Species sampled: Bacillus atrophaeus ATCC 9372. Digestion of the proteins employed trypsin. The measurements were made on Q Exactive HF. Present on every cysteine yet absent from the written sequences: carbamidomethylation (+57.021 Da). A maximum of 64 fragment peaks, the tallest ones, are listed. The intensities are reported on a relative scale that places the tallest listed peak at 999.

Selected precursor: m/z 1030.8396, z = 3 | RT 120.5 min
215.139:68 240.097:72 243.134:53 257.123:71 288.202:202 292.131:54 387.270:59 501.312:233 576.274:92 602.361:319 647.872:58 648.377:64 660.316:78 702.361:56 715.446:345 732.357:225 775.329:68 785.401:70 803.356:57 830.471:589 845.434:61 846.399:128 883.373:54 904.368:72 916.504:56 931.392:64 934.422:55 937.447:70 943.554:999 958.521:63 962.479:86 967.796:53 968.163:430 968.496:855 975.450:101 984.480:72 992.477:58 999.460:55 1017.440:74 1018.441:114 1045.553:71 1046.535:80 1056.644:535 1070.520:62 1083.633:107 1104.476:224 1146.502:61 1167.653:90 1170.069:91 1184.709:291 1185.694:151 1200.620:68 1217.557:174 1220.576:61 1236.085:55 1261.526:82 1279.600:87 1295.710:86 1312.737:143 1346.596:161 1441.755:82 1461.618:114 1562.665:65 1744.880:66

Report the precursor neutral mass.
The calculation (m/z − 1.00728) × 3 returns 3089.497 Da.

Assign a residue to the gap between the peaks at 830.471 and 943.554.
Here the gap is 113.083, a match for leucine or isoleucine (L/I) with its residue mass of 113.084.

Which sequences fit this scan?
TVSDKEWEEIEDTSEQQILDLTNVIR [0.99]

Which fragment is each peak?
internal LT = 215.139, internal EI = 243.134, internal QQ = 257.123, y2 = 288.202, y3 = 387.270, y4 = 501.312, y5 = 602.361, y11-18^2+ = 647.872, y11-17^2+ = 648.377, b6 = 660.316, y6 = 715.446, y7 = 830.471, b7 = 846.399, y8 = 943.554, b8 = 975.450, y9 = 1056.644, b9 = 1104.476, y10-17 = 1167.653, y10 = 1184.709, b10 = 1217.557, b21-18^2+ = 1236.085, y11-17 = 1295.710, y11 = 1312.737, b11 = 1346.596, b12 = 1461.618, b13 = 1562.665, y15 = 1744.880

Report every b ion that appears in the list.
b6, b7, b8, b9, b10, b11, b12 and b13.

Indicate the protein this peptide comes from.
CAP domain-containing protein (BATR1942_05255, A0ABN3Z8U8), residues 213 to 238.

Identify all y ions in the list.
y2, y3, y4, y5, y6, y7, y8, y9, y10, y11 and y15.

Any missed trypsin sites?
1 skipped, after K5.